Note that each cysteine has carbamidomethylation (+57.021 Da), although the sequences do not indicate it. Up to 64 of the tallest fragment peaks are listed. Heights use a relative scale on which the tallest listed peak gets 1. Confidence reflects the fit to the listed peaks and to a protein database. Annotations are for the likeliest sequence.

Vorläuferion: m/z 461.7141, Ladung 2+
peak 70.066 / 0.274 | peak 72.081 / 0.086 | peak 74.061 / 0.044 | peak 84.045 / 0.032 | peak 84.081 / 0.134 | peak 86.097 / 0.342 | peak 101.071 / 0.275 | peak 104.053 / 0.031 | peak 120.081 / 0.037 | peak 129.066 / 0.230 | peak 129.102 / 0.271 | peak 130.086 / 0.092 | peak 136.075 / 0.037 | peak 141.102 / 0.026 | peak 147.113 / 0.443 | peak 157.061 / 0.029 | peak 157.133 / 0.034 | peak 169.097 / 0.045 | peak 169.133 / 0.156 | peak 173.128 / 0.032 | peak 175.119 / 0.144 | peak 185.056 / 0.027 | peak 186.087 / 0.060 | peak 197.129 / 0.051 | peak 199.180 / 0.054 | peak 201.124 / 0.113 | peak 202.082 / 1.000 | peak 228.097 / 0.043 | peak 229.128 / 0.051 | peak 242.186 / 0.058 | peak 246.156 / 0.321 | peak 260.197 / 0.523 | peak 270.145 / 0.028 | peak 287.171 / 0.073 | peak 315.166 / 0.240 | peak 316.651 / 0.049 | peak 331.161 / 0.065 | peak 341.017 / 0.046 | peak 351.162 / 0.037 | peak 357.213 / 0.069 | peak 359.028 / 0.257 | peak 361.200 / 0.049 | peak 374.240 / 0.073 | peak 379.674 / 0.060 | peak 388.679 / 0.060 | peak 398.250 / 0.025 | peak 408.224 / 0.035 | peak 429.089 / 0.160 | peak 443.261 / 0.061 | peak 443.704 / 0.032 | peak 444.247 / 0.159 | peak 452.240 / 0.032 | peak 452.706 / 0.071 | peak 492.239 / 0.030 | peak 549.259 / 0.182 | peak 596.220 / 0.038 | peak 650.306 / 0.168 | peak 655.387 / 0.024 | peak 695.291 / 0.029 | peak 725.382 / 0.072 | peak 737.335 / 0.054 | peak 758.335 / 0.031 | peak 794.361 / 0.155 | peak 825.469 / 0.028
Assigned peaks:
| m/z | ion |
|---|---|
| 175.119 | y1 +R |
| 361.200 | y2 +W |
| 492.239 | y3 +M |
| 549.259 | y4 +G |
| 650.306 | y5 +T |
| 737.335 | y6 +S |
| 794.361 | y7 +G |
| 129.066 | b2 +GA |
| 186.087 | b3 +G |
| 316.651 | y5-H2O++ |
| 388.679 | y7-H2O++ |
| 101.071 | a2 |
| 452.706 | precursor-H2O++ |
| 74.061 | imm(T) |
| 104.053 | imm(M) |
Possible peptides:
- GAGSTGMWR, very high, 99%
Modifications: none; Precursor mass error: +1.0 ppm; Peptide ends: one end was not made by the enzyme; Stretches of unproven order: G1-A2

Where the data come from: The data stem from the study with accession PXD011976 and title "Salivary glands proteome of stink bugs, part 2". The sample comes from Nezara viridula. Conditions of this sample: material: salivary glands; sex and stage: mature female; extract: soluble protein extract, trypsin digest. Cleavage enzyme: trypsin. The experiment used Q Exactive Plus as its mass spectrometer.